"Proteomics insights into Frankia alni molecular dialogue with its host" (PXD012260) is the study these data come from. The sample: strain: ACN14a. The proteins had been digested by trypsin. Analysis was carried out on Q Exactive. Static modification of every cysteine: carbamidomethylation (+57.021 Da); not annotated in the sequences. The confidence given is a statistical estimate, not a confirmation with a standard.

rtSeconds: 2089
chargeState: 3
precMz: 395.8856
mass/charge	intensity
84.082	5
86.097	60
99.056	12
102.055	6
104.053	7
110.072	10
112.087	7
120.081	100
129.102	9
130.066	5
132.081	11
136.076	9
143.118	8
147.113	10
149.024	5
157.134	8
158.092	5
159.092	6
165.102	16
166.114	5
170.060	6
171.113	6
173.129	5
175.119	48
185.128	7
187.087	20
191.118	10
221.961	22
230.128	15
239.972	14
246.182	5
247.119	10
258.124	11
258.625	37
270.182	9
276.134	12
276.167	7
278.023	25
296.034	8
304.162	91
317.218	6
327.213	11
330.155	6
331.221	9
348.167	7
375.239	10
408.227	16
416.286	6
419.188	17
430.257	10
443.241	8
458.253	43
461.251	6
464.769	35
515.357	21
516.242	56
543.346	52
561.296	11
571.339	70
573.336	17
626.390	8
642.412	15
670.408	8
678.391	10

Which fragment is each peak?
304.162 [y2], 571.339 [b5], 86.097 [L/I immonium], 516.242 [y4], 543.346 [a5], 175.119 [y1], 458.253 [b4], 258.625 [y4^2+], 419.188 [y3], 642.412 [a6], 99.056 [b2-17^2+], 327.213 [b3], 430.257 [a4], 143.118 [GL-28 internal], 670.408 [b6], 112.087 [R-17 immonium], 104.053 [M immonium], 171.113 [GL internal], 102.055 [E immonium], 158.092 [y1-17]

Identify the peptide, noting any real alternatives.
RGLMLVPDER (secure)

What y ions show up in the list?
y1, y2, y3 and y4.

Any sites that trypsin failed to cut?
Count: 1. Location: after R1.